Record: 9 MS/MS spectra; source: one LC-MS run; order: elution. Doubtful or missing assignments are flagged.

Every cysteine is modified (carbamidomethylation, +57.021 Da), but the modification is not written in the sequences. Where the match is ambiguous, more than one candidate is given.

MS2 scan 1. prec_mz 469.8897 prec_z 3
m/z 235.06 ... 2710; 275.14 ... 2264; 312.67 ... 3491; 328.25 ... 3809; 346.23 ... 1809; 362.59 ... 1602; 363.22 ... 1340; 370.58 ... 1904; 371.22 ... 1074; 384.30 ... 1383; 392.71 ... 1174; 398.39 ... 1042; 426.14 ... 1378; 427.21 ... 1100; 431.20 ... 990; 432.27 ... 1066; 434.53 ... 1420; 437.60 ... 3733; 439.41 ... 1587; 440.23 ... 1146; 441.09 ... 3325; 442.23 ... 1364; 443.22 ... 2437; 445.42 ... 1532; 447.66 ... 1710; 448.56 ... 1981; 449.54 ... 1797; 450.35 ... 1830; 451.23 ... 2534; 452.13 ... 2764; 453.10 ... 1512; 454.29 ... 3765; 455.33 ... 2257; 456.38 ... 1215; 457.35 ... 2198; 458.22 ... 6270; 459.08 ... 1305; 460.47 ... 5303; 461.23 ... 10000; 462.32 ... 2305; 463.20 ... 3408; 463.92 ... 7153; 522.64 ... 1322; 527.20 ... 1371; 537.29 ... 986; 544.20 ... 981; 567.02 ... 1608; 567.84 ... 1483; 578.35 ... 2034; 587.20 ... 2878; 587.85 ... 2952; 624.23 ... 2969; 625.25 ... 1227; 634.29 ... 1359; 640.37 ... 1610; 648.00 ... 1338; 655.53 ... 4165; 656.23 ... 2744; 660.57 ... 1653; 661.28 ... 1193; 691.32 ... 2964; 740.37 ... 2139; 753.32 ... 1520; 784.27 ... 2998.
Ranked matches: unidentified

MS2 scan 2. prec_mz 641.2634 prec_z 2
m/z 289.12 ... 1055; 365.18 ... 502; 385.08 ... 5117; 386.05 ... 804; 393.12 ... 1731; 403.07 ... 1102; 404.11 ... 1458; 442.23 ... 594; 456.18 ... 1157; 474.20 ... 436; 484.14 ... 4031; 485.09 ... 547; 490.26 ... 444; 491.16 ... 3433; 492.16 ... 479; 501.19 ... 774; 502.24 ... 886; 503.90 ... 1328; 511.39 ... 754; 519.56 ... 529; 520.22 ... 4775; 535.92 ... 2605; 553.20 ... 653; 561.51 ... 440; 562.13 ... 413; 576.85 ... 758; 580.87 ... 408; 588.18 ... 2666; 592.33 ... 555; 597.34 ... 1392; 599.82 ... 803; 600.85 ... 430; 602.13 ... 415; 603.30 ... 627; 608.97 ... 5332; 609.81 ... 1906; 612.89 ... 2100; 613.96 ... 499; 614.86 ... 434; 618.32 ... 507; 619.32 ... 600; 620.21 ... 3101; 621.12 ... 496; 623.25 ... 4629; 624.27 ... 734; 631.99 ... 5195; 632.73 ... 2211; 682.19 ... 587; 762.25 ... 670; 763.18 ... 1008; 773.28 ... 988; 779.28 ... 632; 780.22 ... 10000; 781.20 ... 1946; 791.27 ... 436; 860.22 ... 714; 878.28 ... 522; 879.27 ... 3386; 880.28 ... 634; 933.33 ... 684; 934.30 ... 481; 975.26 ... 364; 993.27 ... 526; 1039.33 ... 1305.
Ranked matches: {"ELCVCESN(+0.98)NR": 0.90, "ELCVCESNN(+0.98)R": 0.10}
Too few site-determining ions to place the modification firmly.
Modifications: deamidation on N8 | Error: -0.2 ppm
Ions assigned (top candidate):
y2 289.12
b3-18 385.08
b3-18 M+1 386.05
b3 403.07
y3 404.11
b4-18 484.14
b4-18 M+1 485.09
y4 491.16
y4 M+1 492.16
b4 502.24
y8^2 520.22
y5-18 602.13
y5 620.21
y5 M+1 621.12
precursor-18^2 631.99
y6-18 762.25
y6-17 763.18
b6-18 773.28
y6 780.22
y6 M+1 781.20
b6 791.27
b7-18 860.22
b7 878.28
y7 879.27
y7 M+1 880.28
b8-18 975.26
b8 993.27
y8 1039.33

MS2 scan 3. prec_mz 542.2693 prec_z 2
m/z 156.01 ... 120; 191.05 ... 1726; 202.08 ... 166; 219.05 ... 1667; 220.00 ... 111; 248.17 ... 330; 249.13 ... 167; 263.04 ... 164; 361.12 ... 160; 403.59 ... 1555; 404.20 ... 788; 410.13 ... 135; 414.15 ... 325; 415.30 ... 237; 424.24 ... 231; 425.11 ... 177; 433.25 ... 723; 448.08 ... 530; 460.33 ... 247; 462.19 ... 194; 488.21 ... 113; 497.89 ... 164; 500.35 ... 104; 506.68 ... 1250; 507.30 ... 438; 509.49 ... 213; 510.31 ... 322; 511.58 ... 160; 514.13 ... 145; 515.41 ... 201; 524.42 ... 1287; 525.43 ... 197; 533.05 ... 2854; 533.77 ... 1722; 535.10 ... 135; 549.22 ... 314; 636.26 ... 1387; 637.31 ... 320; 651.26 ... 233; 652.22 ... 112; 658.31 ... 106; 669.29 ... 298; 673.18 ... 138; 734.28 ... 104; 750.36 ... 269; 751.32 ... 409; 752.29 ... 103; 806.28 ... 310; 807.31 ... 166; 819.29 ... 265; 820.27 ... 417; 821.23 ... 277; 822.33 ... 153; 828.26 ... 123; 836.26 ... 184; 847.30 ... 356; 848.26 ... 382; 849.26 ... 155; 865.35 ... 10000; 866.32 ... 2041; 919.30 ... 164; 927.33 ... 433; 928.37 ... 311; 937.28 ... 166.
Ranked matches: {"AFNN(+0.98)SSTLTK": 0.85, "AFN(+0.98)NSSTLTK": 0.15}
Too few site-determining ions to place the modification firmly.
Modifications: deamidation on N4 | Error: -0.3 ppm
Ions assigned (top candidate):
a2 191.05
b2 219.05
y2 248.17
y8^2 433.25
b4 448.08
y9^2 506.68
precursor-18^2 533.05
y5 549.22
y6 636.26
y6 M+1 637.31
y7 751.32
y7 M+1 752.29
b8-17 819.29
y8-18 847.30
y8-17 848.26
y8-17 M+1 849.26
y8 865.35
y8 M+1 866.32

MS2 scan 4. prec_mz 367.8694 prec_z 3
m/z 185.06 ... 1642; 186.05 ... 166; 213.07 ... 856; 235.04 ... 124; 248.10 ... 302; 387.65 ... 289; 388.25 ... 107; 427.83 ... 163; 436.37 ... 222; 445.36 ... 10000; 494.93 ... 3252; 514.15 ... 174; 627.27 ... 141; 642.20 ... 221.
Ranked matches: {"LVDFLHETK": 0.99}
Modifications: none | Error: -0.2 ppm
Ions assigned:
a2 185.06
b2 213.07
y2 248.10
y6^2 387.65
y7-18^2 436.37
y7^2 445.36
y8^2 494.93
y4 514.15
y5 627.27

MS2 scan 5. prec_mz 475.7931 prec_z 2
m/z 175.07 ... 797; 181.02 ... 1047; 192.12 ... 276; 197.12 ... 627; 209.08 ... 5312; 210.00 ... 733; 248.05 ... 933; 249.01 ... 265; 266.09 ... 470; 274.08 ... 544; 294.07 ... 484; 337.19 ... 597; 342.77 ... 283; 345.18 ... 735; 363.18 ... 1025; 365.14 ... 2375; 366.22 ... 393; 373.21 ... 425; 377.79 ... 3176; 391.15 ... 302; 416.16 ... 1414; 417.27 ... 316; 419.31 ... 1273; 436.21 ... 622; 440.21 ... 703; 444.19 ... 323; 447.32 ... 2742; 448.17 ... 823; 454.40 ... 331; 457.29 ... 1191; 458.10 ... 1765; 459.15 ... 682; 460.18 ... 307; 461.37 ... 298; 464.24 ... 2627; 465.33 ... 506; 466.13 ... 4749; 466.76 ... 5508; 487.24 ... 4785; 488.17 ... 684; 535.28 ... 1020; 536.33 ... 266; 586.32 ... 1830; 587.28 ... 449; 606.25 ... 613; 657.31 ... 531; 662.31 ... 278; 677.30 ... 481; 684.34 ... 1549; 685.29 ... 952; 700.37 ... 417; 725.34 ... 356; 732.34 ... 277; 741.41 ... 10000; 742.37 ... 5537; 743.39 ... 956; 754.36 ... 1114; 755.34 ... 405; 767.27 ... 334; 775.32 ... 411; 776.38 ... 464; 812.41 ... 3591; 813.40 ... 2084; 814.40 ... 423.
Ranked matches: {"(+26.02)-LGPAVAAAVR": 0.55}
Ions assigned:
y1 175.07
b2 197.12
a3 266.09
y2 274.08
b3 294.07
a4 337.19
y3 345.18
b4 365.14
b4 M+1 366.22
y8^2 377.79
y4 416.16
y4 M+1 417.27
a5 436.21
b5 464.24
b5 M+1 465.33
precursor-18^2 466.76
y5 487.24
y5 M+1 488.17
b6 535.28
b6 M+1 536.33
y6 586.32
y6 M+1 587.28
b7 606.25
y7 657.31
b8 677.30
y8 754.36
y8 M+1 755.34
b9 776.38

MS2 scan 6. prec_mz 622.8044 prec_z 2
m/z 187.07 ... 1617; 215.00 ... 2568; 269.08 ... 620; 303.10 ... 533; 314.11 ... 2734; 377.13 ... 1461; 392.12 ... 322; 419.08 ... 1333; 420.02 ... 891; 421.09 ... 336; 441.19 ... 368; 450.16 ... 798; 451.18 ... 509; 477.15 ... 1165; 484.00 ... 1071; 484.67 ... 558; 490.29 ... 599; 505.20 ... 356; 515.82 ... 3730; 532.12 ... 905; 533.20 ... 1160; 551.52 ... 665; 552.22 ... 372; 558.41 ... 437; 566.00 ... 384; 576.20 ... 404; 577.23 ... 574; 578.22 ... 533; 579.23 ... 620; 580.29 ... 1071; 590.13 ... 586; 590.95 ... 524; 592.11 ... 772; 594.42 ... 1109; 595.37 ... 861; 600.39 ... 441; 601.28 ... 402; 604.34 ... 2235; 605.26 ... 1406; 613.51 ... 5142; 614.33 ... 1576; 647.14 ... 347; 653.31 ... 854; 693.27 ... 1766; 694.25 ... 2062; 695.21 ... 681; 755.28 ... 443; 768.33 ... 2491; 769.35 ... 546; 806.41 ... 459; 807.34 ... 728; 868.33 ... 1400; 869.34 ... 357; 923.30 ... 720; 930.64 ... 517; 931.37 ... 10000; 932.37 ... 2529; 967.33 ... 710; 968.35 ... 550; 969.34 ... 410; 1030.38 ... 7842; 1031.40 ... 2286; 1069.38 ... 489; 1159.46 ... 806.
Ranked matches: {"DVVYN(+0.98)YITEK": 0.99}
Modifications: deamidation on N5 | Error: -2.4 ppm
Ions assigned:
a2 187.07
b2 215.00
b3 314.11
y3 377.13
b4 477.15
y4 490.29
y8^2 515.82
b5 592.11
precursor-18^2 613.51
y5 653.31
b6 755.28
y6 768.33
y6 M+1 769.35
b7 868.33
b7 M+1 869.34
y7 931.37
y7 M+1 932.37
y8 1030.38
y8 M+1 1031.40

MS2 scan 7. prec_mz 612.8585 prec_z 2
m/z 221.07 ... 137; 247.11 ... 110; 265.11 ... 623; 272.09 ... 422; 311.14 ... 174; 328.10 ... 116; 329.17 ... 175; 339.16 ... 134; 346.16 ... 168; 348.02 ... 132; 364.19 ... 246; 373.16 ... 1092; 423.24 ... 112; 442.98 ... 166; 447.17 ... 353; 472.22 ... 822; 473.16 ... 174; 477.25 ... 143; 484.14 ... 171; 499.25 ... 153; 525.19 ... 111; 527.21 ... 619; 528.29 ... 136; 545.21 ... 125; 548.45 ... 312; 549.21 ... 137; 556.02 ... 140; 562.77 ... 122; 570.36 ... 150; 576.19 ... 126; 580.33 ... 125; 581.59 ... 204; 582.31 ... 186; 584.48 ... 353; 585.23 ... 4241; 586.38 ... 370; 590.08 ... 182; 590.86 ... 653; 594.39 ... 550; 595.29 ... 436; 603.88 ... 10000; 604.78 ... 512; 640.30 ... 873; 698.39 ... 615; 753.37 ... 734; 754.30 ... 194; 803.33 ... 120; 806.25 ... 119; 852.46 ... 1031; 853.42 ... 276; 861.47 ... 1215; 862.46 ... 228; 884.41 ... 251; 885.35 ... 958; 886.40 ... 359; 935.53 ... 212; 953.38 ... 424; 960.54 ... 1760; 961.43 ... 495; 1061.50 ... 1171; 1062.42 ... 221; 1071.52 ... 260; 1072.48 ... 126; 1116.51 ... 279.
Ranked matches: {"(+26.02)-HTVYLLVTPR": 0.85}
Modifications: an acetaldehyde adduct on the N-terminus | Error: -0.2 ppm
Ions assigned:
b2 265.11
y2 272.09
b3 364.19
y3 373.16
y4 472.22
y4 M+1 473.16
b4 527.21
b4 M+1 528.29
y5 585.23
y5 M+1 586.38
precursor-18^2 603.88
b5 640.30
y6 698.39
b6 753.37
b6 M+1 754.30
b7 852.46
b7 M+1 853.42
y7 861.47
y7 M+1 862.46
b8-18 935.53
b8 953.38
y8 960.54
y8 M+1 961.43
y9 1061.50
y9 M+1 1062.42

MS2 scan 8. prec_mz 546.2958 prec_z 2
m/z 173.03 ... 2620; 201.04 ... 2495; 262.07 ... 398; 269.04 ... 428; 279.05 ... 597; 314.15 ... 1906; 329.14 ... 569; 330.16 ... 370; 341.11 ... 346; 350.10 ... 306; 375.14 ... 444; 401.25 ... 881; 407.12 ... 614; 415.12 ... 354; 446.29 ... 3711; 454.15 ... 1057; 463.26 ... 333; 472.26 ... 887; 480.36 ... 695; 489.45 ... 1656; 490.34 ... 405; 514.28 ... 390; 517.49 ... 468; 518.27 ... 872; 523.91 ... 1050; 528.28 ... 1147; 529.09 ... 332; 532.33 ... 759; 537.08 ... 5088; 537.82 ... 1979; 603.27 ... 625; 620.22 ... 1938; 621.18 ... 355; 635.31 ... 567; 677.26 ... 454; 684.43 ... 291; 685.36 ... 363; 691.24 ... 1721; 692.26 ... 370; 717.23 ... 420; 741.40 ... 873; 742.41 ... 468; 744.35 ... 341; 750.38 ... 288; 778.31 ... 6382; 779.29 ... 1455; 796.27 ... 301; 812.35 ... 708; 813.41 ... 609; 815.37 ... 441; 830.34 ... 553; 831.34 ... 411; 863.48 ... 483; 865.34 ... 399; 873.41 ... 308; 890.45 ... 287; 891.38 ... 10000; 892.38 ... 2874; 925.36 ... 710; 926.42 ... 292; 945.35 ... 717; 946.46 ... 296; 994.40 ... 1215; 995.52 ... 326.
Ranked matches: {"SILSAMNLDK": 0.90}
Modifications: none | Error: +7.1 ppm
Ions assigned:
a2 173.03
b2 201.04
y2 262.07
b3 314.15
y3 375.14
b4 401.25
y8^2 446.29
b5-18 454.15
b5 472.26
precursor-18^2 537.08
b6 603.27
y5 620.22
y5 M+1 621.18
y6 691.24
y6 M+1 692.26
b7 717.23
y7 778.31
y7 M+1 779.29
b8-18 812.35
b8 830.34
y8-18 873.41
y8 891.38
y8 M+1 892.38
b9 945.35
b9 M+1 946.46

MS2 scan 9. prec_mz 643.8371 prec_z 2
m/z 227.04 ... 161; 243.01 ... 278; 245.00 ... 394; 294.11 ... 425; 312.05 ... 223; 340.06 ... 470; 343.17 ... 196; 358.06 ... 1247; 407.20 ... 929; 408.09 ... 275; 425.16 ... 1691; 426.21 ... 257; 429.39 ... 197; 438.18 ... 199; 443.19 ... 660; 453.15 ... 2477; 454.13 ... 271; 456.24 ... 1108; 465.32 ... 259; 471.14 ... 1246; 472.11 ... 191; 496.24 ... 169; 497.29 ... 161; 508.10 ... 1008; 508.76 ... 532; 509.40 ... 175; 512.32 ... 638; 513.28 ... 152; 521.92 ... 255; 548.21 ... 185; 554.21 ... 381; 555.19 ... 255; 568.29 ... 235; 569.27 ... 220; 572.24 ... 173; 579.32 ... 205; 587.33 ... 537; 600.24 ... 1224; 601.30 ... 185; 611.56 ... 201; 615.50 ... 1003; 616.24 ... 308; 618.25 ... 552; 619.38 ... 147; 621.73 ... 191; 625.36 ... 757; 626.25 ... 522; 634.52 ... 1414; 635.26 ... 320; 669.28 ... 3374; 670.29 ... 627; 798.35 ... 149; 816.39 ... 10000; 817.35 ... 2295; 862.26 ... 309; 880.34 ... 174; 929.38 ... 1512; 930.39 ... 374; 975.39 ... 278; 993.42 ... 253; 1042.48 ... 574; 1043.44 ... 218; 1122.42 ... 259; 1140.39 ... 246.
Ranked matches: {"EDLIFN(+0.98)FLFK": 0.98}
Modifications: deamidation on N6 | Error: +0.2 ppm
Ions assigned:
b2-18 227.04
b2 245.00
y2 294.11
b3-18 340.06
b3 358.06
y3 407.20
y3 M+1 408.09
a4 443.19
b4-18 453.15
y7^2 465.32
b4 471.14
b4 M+1 472.11
y8^2 521.92
y4 554.21
y9^2 579.32
b5-18 600.24
b5-18 M+1 601.30
b5 618.25
b5 M+1 619.38
precursor-18^2 634.52
y5 669.28
y5 M+1 670.29
y6 816.39
y6 M+1 817.35
b7-18 862.26
b7 880.34
y7 929.38
y7 M+1 930.39
b8-18 975.39
b8 993.42
y8 1042.48
y8 M+1 1043.44
b9-18 1122.42

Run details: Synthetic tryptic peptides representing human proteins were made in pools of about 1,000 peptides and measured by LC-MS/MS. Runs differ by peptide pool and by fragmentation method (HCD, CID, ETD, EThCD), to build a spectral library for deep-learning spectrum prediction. Conditions of this sample: run type: standard; material: synthetic tryptic peptide pool. The spectra come from Orbitrap Fusion ETD, and fragmentation was by CID. MS2 resolution: low (0.5 m/z tolerance). These are synthetic peptides, not a digest.